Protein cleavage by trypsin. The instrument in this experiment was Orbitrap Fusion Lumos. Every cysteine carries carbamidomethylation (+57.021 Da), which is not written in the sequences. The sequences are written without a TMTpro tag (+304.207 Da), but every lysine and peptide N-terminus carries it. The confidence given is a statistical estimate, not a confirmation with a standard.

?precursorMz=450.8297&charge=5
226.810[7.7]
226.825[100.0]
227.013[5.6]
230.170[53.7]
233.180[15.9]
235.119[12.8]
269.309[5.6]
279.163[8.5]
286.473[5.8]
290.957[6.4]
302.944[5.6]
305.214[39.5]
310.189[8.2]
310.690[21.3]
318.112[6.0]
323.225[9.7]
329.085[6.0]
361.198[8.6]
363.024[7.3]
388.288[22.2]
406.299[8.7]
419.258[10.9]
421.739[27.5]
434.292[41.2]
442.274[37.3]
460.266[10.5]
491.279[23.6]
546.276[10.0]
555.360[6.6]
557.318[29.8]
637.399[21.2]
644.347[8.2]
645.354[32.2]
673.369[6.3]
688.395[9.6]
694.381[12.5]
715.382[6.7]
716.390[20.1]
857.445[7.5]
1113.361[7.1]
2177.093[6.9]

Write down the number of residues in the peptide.
The peptide is 16 residues long.

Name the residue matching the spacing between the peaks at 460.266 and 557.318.
The peaks are 97.052 apart, matching proline (P) with residue mass 97.053.

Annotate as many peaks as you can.
361.198 y2 +WR, 460.266 y3 +V, 557.318 y4 +P, 279.163 y4^2+, 694.381 y5 +H, 857.445 y6 +Y, 546.276 y8^2+ +PH, 442.274 b1 +H, 555.360 b2 +I, 421.739 b5^2+ +ATD, 318.112 internal DMA, 305.214 whole tag

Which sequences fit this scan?
* HIATDMADPHYHPVWR (confidence 0.99)